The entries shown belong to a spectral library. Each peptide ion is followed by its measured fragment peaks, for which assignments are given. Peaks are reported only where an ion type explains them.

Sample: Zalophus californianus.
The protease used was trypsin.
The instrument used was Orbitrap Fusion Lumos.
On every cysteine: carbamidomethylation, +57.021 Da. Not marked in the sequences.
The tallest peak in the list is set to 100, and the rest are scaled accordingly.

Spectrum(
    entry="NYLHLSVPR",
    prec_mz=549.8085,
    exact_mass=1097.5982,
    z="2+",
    masses=[110.072, 136.076, 175.120, 201.124, 250.120, 255.147, 272.174, 278.115, 354.713, 371.242, 391.200, 411.256, 458.275, 492.788, 528.261, 541.294, 571.360, 708.419, 821.503],
    heights=[48, 36, 18, 5, 67, 15, 53, 33, 47, 8, 22, 12, 57, 5, 12, 8, 79, 100, 43],
    label=["immonium H", "immonium Y", "y1", "int LS", "a2", "y2-NH3", "y2", "b2", "y6 2+", "y3", "b3", "y7 2+", "y4", "y8 2+", "b4", "prec-NH3 2+", "y5", "y6", "y7"]
)
Posterior probability: 99%

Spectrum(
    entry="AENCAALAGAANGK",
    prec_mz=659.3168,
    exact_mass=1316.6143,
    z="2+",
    masses=[129.103, 130.087, 147.113, 173.093, 201.088, 204.135, 275.082, 301.152, 303.114, 315.131, 318.179, 346.119, 372.190, 389.216, 417.157, 460.253, 475.164, 500.249, 517.275, 529.175, 546.201, 571.288, 588.313, 617.239, 684.370, 701.396, 755.408, 772.434, 843.471, 1003.501, 1100.515, 1117.544],
    heights=[18, 8, 17, 32, 38, 16, 30, 12, 14, 20, 34, 20, 9, 30, 15, 14, 13, 11, 82, 10, 7, 13, 100, 7, 8, 72, 8, 91, 67, 24, 8, 15],
    label=["y1-H2O", "y1-NH3", "y1", "a2", "b2", "y2", "int NC", "y3-NH3", "int CAA", "b3", "y3", "int NCA", "y4-NH3", "y4", "int NCAA", "y5", "b4", "y6-NH3", "y6", "b5-NH3", "b5", "y7-NH3", "y7", "b6", "y8-NH3", "y8", "y9-NH3", "y9", "y10", "y11", "y12-NH3", "y12"]
)
Posterior probability: 99%

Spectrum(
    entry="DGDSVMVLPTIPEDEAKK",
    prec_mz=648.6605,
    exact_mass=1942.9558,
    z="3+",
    masses=[171.113, 173.056, 181.098, 187.109, 199.109, 203.122, 227.104, 231.117, 288.085, 294.183, 312.194, 318.151, 330.186, 342.132, 357.106, 375.118, 408.711, 417.219, 456.175, 471.175, 542.212, 564.305, 590.316, 605.228, 620.846, 670.308, 704.299, 719.360, 799.376, 816.415, 929.497, 1030.547, 1109.588, 1127.599, 1240.684],
    heights=[7, 15, 10, 5, 12, 19, 7, 26, 17, 12, 8, 6, 8, 9, 20, 10, 15, 5, 10, 5, 9, 30, 7, 5, 8, 11, 5, 7, 5, 100, 11, 13, 7, 78, 10],
    label=["int PT-CO", "b2", "int PT-H2O", "int SV", "int PT", "int VM-CO", "int PE", "int VM", "b3", "int LPT-H2O", "int LPT", "int SVM", "int VMV", "int PED", "b4-H2O", "b4", "y7 2+", "int SVMV", "b5-H2O", "int PEDE", "int PEDEA", "y10 2+", "y5", "b6", "y11 2+", "int PEDEAK", "b7", "y6", "b8-H2O", "y7", "y8", "y9", "y10-H2O", "y10", "y11"]
)
Posterior probability: 99%

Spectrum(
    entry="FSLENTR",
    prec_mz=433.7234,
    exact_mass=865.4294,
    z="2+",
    masses=[102.055, 112.087, 120.080, 158.092, 173.128, 175.119, 183.113, 201.123, 207.113, 215.139, 216.098, 217.097, 235.108, 243.134, 259.141, 276.166, 330.178, 373.183, 390.210, 501.243, 502.230, 519.253, 615.314, 632.337, 701.359, 719.369],
    heights=[2, 1, 100, 3, 9, 14, 1, 4, 26, 4, 2, 3, 9, 3, 4, 3, 2, 5, 17, 4, 2, 33, 2, 46, 6, 57],
    label=["immonium E", "immonium R-NH3", "immonium F", "y1-NH3", "int SL-CO", "y1", "int SL-H2O", "int SL", "a2", "int LE-CO", "int NT", "b2-H2O", "b2", "int LE", "y2-NH3", "y2", "b3-H2O", "y3-NH3", "y3", "y4-H2O", "y4-NH3", "y4", "y5-NH3", "y5", "y6-H2O", "y6"]
)
Posterior probability: 99%